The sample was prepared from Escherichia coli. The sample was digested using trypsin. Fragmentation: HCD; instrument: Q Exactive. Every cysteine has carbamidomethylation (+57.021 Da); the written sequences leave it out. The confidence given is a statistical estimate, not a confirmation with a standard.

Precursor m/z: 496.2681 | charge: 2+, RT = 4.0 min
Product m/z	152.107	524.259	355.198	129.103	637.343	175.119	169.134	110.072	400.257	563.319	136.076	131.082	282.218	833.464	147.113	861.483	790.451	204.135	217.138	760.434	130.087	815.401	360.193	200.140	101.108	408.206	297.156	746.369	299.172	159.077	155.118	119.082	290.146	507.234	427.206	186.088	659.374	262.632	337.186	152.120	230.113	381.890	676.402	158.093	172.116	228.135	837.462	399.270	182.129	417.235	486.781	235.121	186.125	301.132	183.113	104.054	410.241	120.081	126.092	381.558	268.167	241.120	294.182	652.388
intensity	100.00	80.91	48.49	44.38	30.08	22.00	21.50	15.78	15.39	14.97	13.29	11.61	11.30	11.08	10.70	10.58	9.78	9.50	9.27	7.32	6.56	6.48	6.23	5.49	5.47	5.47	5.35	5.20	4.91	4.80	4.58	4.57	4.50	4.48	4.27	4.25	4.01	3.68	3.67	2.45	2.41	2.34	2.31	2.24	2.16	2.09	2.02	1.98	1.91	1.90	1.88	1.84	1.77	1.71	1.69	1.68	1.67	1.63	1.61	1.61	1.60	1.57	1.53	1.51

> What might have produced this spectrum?
SAK(cr)LPHDR
Posterior probability: 99%

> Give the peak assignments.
{"y1": 175.119, "y2": 290.146, "y3": 427.206, "y4": 524.259, "y4 2+": 262.632, "y5": 637.343, "y6": 833.464, "y6 2+": 417.235, "b2": 159.077, "b3": 355.198, "y1-NH3": 158.093, "y4-NH3": 507.234, "b3-H2O": 337.186, "a2": 131.082, "imm. H": 110.072}

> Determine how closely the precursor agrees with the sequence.
Compared with the calculated m/z (496.2696), the error amounts to -3.1 ppm.

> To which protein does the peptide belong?
Uncharacterized protein YtfJ (ytfJ, P39187), residues 86 to 93.

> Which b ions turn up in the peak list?
b2 and b3.